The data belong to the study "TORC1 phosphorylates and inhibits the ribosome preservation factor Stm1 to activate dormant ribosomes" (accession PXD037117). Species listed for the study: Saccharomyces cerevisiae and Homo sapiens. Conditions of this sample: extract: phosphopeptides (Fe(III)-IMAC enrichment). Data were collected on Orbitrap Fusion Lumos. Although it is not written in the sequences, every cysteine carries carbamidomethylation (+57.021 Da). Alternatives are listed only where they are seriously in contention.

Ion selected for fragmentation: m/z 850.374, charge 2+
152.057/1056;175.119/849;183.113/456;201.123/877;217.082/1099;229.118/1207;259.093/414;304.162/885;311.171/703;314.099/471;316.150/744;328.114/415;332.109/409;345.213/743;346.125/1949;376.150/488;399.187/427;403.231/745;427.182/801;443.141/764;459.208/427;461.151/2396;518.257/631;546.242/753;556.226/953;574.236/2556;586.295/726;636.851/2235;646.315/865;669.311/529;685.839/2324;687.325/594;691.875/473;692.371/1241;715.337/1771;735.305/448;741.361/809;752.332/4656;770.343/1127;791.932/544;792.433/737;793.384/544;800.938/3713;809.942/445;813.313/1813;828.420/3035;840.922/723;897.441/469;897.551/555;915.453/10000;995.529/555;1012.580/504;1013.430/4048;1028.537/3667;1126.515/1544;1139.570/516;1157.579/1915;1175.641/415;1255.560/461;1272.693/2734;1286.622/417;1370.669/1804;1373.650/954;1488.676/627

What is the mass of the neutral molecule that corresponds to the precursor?
Neutral mass = 2 × (m/z − 1.00728) = 1698.733 Da.

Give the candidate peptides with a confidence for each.
#1 IDSEEISLS[Phospho]QDVER (prob. 99%)

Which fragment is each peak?
175.12: y1
201.12: a2
217.08: internal SE
229.12: b2
259.09: internal EE
304.16: y2
314.10: internal DSE-H2O
316.15: b3
328.11: internal SEE-H2O
332.11: internal DSE
346.13: internal SEE
403.23: y3
427.18: b4-H2O
459.21: internal SEEI
461.15: internal DSEE
518.26: y4
546.24: a5
556.23: b5-H2O
574.24: b5
646.32: y5
669.31: b6-H2O
687.33: b6
715.34: y6-H3PO4
813.31: y6
828.42: y7-H3PO4
915.45: y8-H3PO4
1013.43: y8
1028.54: y9-H3PO4
1126.52: y9
1157.58: y10-H3PO4
1255.56: y10
1286.62: y11-H3PO4
1373.65: y12-H3PO4
1488.68: y13-H3PO4

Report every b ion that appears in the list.
b2, b3, b5 and b6.